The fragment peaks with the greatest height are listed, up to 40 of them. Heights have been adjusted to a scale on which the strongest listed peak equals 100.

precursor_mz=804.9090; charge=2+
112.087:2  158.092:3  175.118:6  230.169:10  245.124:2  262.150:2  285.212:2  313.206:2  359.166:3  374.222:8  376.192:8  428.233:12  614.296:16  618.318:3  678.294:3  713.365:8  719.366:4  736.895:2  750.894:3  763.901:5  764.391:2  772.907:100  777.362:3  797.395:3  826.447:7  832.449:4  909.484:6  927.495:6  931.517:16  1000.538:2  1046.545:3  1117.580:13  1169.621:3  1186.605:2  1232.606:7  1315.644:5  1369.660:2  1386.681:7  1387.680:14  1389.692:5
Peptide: [TMT6plex]-M[Oxidation]DADVLTIENSR - very strong
Formula: C63[13C]4H114N17[15N]O25S
Theoretical neutral mass: 1607.8028 Da
Bonds covered: 10 of 11
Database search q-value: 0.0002
Precursor neutral mass: 1607.803 Da
Marked peaks: 175.12 -> y1; 262.15 -> y2; 376.19 -> y3; 618.32 -> y5; 719.37 -> y6; 832.45 -> y7; 931.52 -> y8; 1046.55 -> y9; 1117.58 -> y10; 1232.61 -> y11; 678.29 -> b4; 777.36 -> b5; 158.09 -> y1-NH3; 245.12 -> y2-NH3; 359.17 -> y3-NH3; 428.23 -> b2-CH4SO; 614.30 -> b4-CH4SO; 713.37 -> b5-CH4SO; 826.45 -> b6-CH4SO; 927.50 -> b7-CH4SO; 1169.62 -> b9-CH4SO; 772.91 -> prec-CH4SO^2; 112.09 -> immonium R-NH3; 230.17 -> tag ion

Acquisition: The biological source of the sample is Chlamydomonas reinhardtii. The sample: method: TMT 6-plex, Q Exactive Plus. Proteins were proteolysed with trypsin. MS/MS fragmentation: HCD.